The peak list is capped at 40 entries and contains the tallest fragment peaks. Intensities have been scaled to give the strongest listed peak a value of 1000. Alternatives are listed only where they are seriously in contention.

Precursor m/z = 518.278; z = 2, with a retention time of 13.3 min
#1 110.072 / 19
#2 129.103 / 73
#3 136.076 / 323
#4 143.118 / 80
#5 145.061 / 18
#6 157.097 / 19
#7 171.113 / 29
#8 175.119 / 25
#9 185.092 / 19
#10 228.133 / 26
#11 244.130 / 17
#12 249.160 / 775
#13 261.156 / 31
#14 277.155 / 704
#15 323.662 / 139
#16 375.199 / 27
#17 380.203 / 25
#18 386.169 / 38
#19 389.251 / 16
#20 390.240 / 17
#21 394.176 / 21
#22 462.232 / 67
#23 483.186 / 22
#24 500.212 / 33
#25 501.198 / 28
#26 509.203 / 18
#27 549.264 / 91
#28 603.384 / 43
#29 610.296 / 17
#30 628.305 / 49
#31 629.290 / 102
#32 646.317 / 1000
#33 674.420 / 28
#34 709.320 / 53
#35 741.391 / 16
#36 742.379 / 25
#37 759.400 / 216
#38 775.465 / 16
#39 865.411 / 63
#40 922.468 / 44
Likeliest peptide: IYIPSSNNK
ID confidence: 99%
Mods: none
Chemical formula: C46H74N12O15
Calculated monoisotopic mass: 1034.5397 Da
Bonds covered: 7 of 8
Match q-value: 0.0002
Taxon: Plasmodium falciparum
Measured neutral mass: 1034.541 Da
Order not fixed by the main ion series: N8-K9
Peak labels:
129.10	y1-H2O
136.08	imm Y
157.10	int. PS-CO
185.09	int. PS
244.13	y2-NH3
249.16	a2
261.16	y2
277.16	b2
323.66	y6++
375.20	y3
380.20	y7++
386.17	int. PSSN
390.24	b3
462.23	y4
500.21	int. PSSNN
549.26	y5
628.31	y6-H2O
629.29	y6-NH3
646.32	y6
741.39	y7-H2O
742.38	y7-NH3
759.40	y7
922.47	y8

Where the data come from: The origin of the sample is Plasmodium falciparum 3D7. The sample: strain: 3D7; material: gametocytes; extract: acid-extracted histones, in-gel digest. Proteolytic enzyme: trypsin. The instrument used was Q Exactive Plus.